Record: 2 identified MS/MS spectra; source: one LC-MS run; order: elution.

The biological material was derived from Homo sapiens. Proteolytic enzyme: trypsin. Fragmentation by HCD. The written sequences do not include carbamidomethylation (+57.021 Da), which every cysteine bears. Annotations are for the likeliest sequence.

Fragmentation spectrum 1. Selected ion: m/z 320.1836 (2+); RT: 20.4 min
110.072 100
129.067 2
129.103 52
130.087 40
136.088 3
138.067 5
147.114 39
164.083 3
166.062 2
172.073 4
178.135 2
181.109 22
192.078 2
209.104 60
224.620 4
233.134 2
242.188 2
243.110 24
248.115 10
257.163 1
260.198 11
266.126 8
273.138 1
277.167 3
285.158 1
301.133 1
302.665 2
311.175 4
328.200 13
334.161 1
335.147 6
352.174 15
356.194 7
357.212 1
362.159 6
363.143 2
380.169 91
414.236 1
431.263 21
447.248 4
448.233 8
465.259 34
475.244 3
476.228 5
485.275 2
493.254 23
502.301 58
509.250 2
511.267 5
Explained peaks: y1 at 147.114; y2 at 260.198; y4 at 431.263; y5 at 502.301; b2 at 209.104; b3 at 266.126; b4 at 380.169; b5 at 493.254; y1-H2O at 129.103; y1-NH3 at 130.087; y2-H2O at 242.188; y3-NH3 at 357.212; y4-NH3 at 414.236; y5-NH3 at 485.275; b3-H2O at 248.115; b4-H2O at 362.159; b4-NH3 at 363.143; b5-H2O at 475.244; b5-NH3 at 476.228; a2 at 181.109; a4 at 352.174; a5 at 465.259; int. AG at 129.067; int. GN at 172.073; int. AGN at 243.110; int. GNI at 285.158; int. AGNI at 356.194; H immonium at 110.072
Hits: {"HAGNIK": 0.98}
Chemical formula: C27H46N10O8

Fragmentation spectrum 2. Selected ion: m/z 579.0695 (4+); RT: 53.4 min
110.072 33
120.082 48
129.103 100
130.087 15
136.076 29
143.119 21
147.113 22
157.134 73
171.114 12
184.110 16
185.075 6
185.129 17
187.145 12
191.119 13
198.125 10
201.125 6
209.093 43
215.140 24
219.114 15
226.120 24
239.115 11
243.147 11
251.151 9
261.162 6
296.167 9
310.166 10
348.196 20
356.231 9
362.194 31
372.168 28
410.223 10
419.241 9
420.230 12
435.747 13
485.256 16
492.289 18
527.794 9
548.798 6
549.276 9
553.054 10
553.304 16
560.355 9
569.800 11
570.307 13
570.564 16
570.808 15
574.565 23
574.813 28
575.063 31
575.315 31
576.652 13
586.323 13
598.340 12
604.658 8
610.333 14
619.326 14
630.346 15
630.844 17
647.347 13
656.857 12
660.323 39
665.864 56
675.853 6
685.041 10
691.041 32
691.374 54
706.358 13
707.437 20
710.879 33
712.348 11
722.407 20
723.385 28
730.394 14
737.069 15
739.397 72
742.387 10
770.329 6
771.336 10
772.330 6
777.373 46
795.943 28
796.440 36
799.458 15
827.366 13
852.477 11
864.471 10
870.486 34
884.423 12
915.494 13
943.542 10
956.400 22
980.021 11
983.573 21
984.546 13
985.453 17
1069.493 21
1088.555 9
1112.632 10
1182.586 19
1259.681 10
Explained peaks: y1 at 147.113; y4 at 560.355; y6 at 870.486; y6++ at 435.747; y7 at 983.573; y7++ at 492.289; y9 at 1259.681; y9++ at 630.346; y10++ at 665.864; y11++ at 739.397; y12++ at 795.943; y13++ at 864.471; y13+++ at 576.652; y14+++ at 610.333; y16+++ at 691.041; b2 at 243.147; b3 at 356.231; b5 at 586.323; b6 at 723.385; b6++ at 362.194; b9++ at 527.794; y1-H2O at 129.103; y1-NH3 at 130.087; y6-H2O at 852.477; y10-H2O++ at 656.857; y11-H2O++ at 730.394; b2-NH3 at 226.120; b6-NH3 at 706.358; b7-NH3++ at 410.223; precursor-H2O++++ at 574.565; precursor-NH3++++ at 574.813; H immonium at 110.072; F immonium at 120.082; Y immonium at 136.076; precursor-NH3++++ iso1 at 575.063; precursor-NH3++++ iso2 at 575.315; y9++ iso1 at 630.844; y16+++ iso1 at 691.374; y12++ iso1 at 796.440
Hits: {"NKIETHLFAFEIYFRKEK": 0.99}
Chemical formula: C110H165N27O28
Looks chimeric with: AIAYHLLEDYEMAAK (3+, m/z 579.96): b2 at 185.129; y4 at 420.230; y5 at 549.276; y7 at 827.366; y9 at 1069.493